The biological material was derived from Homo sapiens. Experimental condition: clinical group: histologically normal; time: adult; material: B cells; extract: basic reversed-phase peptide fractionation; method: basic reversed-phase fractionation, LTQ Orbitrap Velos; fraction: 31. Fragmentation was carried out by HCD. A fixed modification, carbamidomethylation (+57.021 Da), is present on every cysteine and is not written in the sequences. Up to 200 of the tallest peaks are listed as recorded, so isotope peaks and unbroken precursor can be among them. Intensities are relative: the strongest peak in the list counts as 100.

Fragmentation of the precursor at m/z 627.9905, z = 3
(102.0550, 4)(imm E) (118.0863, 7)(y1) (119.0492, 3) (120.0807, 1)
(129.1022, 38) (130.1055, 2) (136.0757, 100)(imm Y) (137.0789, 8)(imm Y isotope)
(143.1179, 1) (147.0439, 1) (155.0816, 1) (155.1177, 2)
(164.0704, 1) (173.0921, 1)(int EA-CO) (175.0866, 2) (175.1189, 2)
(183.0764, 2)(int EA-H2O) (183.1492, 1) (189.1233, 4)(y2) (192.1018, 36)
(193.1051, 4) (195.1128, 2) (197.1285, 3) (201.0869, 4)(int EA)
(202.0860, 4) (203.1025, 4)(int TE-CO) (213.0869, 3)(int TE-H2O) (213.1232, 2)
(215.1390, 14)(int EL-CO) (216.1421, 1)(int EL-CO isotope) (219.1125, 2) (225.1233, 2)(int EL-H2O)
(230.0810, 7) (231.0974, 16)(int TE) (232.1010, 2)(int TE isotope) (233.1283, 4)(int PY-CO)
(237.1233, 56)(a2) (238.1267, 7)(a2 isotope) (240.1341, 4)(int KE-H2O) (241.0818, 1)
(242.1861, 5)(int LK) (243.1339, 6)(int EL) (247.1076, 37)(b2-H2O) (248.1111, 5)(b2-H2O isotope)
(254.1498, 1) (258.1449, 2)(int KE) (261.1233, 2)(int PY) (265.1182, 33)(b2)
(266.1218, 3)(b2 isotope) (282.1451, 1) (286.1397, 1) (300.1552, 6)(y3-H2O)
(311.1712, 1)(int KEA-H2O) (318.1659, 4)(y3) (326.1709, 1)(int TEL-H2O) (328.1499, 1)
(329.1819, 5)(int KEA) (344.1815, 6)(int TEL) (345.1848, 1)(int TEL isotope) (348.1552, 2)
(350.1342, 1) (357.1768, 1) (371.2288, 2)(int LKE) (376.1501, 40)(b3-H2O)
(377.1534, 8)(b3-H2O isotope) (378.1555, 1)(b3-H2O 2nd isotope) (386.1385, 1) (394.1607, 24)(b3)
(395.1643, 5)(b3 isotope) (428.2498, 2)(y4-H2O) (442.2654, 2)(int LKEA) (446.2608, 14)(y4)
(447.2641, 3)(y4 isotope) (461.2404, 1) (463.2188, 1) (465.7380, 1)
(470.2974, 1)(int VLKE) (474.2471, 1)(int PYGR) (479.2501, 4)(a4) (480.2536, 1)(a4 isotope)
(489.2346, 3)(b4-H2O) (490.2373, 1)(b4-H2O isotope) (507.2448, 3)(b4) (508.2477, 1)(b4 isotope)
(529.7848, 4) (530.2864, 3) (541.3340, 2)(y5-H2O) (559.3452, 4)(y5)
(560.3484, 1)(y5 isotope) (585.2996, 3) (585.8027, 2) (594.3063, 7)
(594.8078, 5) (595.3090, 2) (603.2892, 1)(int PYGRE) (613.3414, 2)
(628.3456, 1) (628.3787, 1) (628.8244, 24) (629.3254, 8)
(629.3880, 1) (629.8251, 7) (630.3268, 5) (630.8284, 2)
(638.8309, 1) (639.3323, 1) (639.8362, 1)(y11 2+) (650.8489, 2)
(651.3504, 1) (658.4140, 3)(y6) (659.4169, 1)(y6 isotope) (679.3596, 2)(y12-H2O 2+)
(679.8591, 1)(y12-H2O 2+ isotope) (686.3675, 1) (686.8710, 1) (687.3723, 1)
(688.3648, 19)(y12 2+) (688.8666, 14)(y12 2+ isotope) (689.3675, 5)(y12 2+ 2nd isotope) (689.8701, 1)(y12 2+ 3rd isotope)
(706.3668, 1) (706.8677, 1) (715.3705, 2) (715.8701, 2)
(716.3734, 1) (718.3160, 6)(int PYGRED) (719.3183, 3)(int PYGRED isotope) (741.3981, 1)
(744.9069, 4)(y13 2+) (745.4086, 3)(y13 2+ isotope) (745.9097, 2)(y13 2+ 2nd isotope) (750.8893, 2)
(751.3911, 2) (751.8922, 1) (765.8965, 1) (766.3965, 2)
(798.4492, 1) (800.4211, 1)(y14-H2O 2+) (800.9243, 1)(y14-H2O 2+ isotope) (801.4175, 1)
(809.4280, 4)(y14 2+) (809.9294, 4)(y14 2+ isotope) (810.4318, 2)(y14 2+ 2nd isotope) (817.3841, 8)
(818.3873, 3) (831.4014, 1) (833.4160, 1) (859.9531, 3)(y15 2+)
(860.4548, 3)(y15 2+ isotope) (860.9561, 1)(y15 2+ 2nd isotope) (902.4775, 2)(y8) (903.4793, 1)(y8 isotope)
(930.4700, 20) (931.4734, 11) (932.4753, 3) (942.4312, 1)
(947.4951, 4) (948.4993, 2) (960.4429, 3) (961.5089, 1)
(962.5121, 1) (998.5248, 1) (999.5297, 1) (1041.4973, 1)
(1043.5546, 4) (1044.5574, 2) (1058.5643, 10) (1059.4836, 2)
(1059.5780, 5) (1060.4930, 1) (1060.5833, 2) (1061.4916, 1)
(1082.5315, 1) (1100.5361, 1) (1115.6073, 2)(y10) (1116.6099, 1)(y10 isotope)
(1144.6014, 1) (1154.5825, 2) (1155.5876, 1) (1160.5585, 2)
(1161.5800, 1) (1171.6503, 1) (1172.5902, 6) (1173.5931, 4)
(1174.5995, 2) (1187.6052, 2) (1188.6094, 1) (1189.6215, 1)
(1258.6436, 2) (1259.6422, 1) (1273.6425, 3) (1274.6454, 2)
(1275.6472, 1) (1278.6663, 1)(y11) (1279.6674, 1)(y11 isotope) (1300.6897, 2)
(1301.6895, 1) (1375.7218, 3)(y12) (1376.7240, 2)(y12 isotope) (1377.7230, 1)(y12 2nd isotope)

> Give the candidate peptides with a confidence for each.
YTELPYGREDVLKEAV (very high)

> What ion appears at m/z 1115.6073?
It is y10 at m/z 1115.6073: the last 10 residues (GREDVLKEAV), charge 1+.